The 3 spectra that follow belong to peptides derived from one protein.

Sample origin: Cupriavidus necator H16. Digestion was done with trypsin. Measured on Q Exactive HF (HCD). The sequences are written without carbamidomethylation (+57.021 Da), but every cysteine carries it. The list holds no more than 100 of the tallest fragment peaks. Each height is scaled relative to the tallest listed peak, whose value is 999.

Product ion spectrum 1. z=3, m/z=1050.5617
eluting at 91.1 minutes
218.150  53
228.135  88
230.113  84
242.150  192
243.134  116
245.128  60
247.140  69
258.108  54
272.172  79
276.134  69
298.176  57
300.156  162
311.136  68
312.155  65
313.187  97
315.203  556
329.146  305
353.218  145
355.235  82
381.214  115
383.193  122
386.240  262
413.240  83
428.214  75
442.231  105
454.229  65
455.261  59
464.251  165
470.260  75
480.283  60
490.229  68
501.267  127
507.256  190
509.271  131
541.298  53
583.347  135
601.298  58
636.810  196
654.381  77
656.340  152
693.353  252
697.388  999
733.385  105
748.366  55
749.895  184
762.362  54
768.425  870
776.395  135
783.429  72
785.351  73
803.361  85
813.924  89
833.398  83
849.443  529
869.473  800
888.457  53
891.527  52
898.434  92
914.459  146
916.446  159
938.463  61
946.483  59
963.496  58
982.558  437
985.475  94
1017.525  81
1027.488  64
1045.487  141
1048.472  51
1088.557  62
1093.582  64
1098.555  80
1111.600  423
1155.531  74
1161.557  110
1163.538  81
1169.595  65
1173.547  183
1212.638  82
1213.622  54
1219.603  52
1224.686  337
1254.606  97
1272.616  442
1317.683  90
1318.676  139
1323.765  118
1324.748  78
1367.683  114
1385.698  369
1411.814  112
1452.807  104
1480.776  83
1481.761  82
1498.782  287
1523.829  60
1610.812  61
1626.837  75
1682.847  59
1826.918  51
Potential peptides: {"MGTGVEDLLEQVLLQAEVLELTAPVDAPAK": 0.99}
Fragment annotation: y2 at 218.150, internal QV at 228.135, internal EQ-CO at 230.113, internal LQ at 242.150, internal LE at 243.134, internal EQ at 258.108, y3-NH3 at 298.176, internal AEV at 300.156, internal QAE-H2O at 311.136, internal PVD at 312.155, internal LQA at 313.187, y3 at 315.203, internal QAE at 329.146, internal LLQ at 355.235, internal APVD at 383.193, y4 at 386.240, internal AEVL at 413.240, internal QAEV at 428.214, internal LQAE at 442.231, internal LEQV at 470.260, y5 at 501.267, y7 at 697.388, y8 at 768.425, b8-H2O at 785.351, b8 at 803.361, y9 at 869.473, b9-H2O at 898.434, b9 at 916.446, y10 at 982.558, b10 at 1045.487, y11-H2O at 1093.582, y11 at 1111.600, b11-H2O at 1155.531, b11 at 1173.547, y12 at 1224.686, b12-H2O at 1254.606, b12 at 1272.616, b13-H2O at 1367.683, b13 at 1385.698, y14 at 1452.807, b14-H2O at 1480.776, b14-NH3 at 1481.761, b14 at 1498.782, y15 at 1523.829, b15 at 1626.837, b17 at 1826.918

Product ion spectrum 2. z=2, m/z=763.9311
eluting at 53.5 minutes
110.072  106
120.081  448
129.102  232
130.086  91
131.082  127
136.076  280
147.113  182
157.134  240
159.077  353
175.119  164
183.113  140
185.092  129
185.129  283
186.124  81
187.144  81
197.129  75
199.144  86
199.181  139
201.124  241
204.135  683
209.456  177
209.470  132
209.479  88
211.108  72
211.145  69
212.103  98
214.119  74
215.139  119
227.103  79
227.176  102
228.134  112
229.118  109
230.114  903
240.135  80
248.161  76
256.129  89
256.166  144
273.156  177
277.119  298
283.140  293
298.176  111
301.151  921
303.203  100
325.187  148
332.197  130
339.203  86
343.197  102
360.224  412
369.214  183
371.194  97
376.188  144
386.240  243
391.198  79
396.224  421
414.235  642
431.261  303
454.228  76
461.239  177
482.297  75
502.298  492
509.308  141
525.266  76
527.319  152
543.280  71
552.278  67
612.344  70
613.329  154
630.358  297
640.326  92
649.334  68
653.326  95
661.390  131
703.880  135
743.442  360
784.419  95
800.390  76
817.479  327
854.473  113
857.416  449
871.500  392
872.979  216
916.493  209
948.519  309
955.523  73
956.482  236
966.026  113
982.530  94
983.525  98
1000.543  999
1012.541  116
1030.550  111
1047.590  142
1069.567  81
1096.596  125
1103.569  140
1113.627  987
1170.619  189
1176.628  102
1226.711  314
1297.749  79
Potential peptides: {"SAAALLEQLQAAGVGK": 0.99}
Fragment annotation: y1-H2O at 129.102, y1-NH3 at 130.086, a2 at 131.082, y1 at 147.113, internal AL-CO at 157.134, b2 at 159.077, internal AL at 185.129, y2-H2O at 186.124, internal LL-CO at 199.181, y2 at 204.135, b3-H2O at 212.103, internal AAA at 214.119, internal LL at 227.176, internal AGV at 228.134, b3 at 230.114, internal AAL at 256.166, a4 at 273.156, b4-H2O at 283.140, b4 at 301.151, y3 at 303.203, y4-NH3 at 343.197, y4 at 360.224, internal LEQ at 371.194, a5 at 386.240, b5-H2O at 396.224, b5 at 414.235, y5 at 431.261, y6 at 502.298, b6-H2O at 509.308, b6 at 527.319, y7-NH3 at 613.329, y7 at 630.358, y8 at 743.442, b8 at 784.419, y9-NH3 at 854.473, y9 at 871.500, y10-H2O at 982.530, y10-NH3 at 983.525, y10 at 1000.543, b11 at 1096.596, y11 at 1113.627, y12 at 1226.711, y13 at 1297.749
Probable co-eluting peptide: GDSVTLVGFGSFSAGK (2+), giving y7 at 653.326, y8 at 800.390, y9 at 857.416, y10 at 956.482, y11 at 1069.567, y12 at 1170.619

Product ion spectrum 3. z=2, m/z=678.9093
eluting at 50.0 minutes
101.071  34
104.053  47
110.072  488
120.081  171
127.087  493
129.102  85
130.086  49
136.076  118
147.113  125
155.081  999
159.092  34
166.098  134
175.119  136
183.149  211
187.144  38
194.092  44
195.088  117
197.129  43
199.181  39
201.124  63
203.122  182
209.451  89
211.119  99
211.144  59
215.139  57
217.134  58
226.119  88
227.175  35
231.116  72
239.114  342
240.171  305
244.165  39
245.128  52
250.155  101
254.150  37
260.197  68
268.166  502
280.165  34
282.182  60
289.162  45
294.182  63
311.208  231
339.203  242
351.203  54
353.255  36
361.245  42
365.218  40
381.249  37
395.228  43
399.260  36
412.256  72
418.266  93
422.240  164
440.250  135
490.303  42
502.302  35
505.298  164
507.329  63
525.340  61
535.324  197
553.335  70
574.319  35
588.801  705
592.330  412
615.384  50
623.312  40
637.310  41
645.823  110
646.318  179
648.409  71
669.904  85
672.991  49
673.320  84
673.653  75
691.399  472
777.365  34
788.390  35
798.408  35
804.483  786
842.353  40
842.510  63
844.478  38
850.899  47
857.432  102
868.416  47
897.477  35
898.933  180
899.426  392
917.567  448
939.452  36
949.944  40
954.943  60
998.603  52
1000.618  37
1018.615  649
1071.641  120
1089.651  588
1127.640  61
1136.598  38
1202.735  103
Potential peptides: {"GPIATILVSSGTLK": 0.99}
Fragment annotation: a2 at 127.087, y1-H2O at 129.102, y1-NH3 at 130.086, y1 at 147.113, b2 at 155.081, internal PI-CO at 183.149, internal TI-CO at 187.144, internal TI-H2O at 197.129, internal IL-CO at 199.181, internal PI at 211.144, internal TI at 215.139, internal IL at 227.175, a3 at 240.171, b3-H2O at 250.155, y2 at 260.197, b3 at 268.166, internal PIA at 282.182, a4 at 311.208, b4 at 339.203, y3 at 361.245, internal IATI at 399.260, a5 at 412.256, y4 at 418.266, b5-H2O at 422.240, b5 at 440.250, y5 at 505.298, a6 at 525.340, b6-H2O at 535.324, b6 at 553.335, y6-H2O at 574.319, y6 at 592.330, b7-H2O at 648.409, p-H2O^2 at 669.904, y7 at 691.399, y8 at 804.483, y9 at 917.567, y10 at 1018.615, y11-H2O at 1071.641, y11 at 1089.651, y12 at 1202.735

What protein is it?
Translation initiation factor IF-2 (infB, Q0K9B9).

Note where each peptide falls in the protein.
SAAALLEQLQAAGVGK (16-31), MGTGVEDLLEQVLLQAEVLELTAPVDAPAK (610-639), GPIATILVSSGTLK (652-665).

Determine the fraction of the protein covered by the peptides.
60 of its 962 residues (6%).